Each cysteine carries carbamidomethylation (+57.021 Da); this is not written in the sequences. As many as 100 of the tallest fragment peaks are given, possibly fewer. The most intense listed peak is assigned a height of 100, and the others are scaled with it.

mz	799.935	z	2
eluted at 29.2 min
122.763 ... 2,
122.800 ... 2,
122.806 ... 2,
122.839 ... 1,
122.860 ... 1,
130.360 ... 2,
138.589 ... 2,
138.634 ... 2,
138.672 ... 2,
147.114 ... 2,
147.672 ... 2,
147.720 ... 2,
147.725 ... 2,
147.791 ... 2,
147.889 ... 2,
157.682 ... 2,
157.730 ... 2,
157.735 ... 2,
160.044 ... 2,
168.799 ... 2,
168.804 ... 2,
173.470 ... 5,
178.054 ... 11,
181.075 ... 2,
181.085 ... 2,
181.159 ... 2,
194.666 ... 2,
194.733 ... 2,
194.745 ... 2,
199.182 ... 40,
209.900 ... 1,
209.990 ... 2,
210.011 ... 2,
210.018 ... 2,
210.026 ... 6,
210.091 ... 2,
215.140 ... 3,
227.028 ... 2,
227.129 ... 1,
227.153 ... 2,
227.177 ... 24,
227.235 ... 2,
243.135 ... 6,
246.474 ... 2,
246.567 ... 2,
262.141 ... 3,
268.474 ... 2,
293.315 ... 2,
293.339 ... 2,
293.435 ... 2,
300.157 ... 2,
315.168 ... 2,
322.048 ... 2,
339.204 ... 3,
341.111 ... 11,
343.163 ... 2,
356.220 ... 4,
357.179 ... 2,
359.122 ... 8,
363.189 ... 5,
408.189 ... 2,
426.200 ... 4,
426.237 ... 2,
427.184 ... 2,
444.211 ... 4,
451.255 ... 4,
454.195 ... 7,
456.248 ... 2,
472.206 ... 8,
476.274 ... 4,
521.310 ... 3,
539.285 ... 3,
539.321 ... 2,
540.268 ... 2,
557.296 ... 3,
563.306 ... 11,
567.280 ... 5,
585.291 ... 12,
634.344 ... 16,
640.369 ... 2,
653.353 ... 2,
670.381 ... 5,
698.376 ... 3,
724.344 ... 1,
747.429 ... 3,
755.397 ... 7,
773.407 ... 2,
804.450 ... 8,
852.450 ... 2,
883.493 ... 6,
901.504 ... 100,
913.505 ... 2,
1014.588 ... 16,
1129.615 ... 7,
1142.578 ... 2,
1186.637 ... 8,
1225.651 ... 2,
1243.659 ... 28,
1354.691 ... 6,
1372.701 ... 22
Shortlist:
1. LLEGGDLPGIASLTDK (confidence 99%)
Molecular formula: C70H119N17O25; Theoretical neutral mass: 1597.8563 Da; Bonds covered: 14 of 15; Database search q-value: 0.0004; Protein: Phosphoglycerate kinase (Pgk, Q1PZ80); Order taken from the database: none
Matched peaks: 147.11 = y1+ | 199.18 = a2+ | 215.14 = int LT | 227.18 = b2+ | 243.14 = int LE | 262.14 = y2+ | 300.16 = int LEG | 339.20 = int PGIA | 343.16 = int GGDL | 356.22 = b3+ | 357.18 = int LEGG | 359.12 = int EGGD | 363.19 = y3+ | 426.24 = int PGIAS | 451.26 = y9++ | 476.27 = y4+ | 539.32 = int PGIASL | 557.30 = a6+ | 563.31 = y5+ | 567.28 = b6-H2O+ | 585.29 = b6+ | 634.34 = y6+ | 670.38 = a7+ | 698.38 = b7+ | 747.43 = y7+ | 804.45 = y8+ | 852.45 = b9+ | 883.49 = y9-H2O+ | 901.50 = y9+ | 1014.59 = y10+ | 1129.62 = y11+ | 1186.64 = y12+ | 1225.65 = y13-H2O+ | 1243.66 = y13+ | 1354.69 = y14-H2O+ | 1372.70 = y14+

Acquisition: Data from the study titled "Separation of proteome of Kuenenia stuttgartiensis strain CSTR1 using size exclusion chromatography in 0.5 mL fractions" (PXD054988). The sample is from Candidatus Kuenenia stuttgartensis. Sample details: run type: fraction series; strain: CSTR1; material: cell extract; extract: size exclusion fraction F4 (0.5 mL); fraction: F4. Peptides were generated by digestion with trypsin. Spectra were recorded on Orbitrap Fusion using HCD fragmentation.